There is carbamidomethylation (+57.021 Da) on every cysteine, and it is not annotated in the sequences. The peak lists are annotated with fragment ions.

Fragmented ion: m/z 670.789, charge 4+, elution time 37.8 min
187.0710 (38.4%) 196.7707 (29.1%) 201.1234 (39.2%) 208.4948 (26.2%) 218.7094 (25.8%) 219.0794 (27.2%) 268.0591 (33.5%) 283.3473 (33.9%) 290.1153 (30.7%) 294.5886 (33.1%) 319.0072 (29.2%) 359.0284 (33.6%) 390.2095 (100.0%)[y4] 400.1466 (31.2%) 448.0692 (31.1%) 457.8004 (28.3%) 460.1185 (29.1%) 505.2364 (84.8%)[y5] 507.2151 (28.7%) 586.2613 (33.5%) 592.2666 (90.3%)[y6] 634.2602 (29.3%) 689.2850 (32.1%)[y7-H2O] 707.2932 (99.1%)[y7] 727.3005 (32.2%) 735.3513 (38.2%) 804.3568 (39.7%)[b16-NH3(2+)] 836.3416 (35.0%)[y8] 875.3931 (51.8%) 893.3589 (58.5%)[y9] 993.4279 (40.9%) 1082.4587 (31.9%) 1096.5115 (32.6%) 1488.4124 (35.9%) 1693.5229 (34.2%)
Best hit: KYSDAEIASSAHGGYSYGEDSDSGAR (possible)

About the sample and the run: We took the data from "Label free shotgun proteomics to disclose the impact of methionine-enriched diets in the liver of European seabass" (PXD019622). The specimen is from Dicentrarchus labrax. Digestion was done with trypsin. Measured on Q Exactive.